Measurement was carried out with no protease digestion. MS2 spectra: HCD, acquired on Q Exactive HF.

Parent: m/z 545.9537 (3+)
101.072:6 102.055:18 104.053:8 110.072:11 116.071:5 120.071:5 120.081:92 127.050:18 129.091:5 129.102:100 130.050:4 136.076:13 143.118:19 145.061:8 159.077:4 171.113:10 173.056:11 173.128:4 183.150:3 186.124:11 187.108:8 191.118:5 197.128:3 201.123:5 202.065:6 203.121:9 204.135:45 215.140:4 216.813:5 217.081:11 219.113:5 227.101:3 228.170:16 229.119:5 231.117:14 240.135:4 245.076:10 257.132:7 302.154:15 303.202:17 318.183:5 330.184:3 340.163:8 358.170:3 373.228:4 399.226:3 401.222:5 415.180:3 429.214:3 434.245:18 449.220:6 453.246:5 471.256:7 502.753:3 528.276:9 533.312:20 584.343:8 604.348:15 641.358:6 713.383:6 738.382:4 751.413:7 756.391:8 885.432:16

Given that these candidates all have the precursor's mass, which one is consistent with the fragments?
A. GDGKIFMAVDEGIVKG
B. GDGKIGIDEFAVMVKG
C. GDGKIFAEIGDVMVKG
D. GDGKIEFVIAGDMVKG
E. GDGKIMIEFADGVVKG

Answer: B

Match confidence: 0.99
Identified fragments:
120.08	Imm-F
204.14	y2
533.31	y5
143.12	internal IG-CO
434.25	y4
102.06	Imm-E
303.20	y3
885.43	b9
228.17	internal VK
302.15	internal AVM
604.35	y6
231.12	internal VM
186.12	y2-H2O
173.06	b2
217.08	internal DE-CO
245.08	internal DE
171.11	internal IG
203.12	internal VM-CO
528.28	b6
145.06	a2
104.05	Imm-M
756.39	b8
187.11	y2-NH3
340.16	b4-H2O
751.41	y7
471.26	b5
641.36	b7
449.22	internal FAVM
318.18	internal FAV
191.12	internal FA-CO
219.11	internal FA
401.22	internal AVMV
453.25	b5-H2O
201.12	internal ID-CO
229.12	internal ID
738.38	b8-H2O
399.23	internal IGID
330.18	internal VMV
358.17	b4
415.18	internal GIDE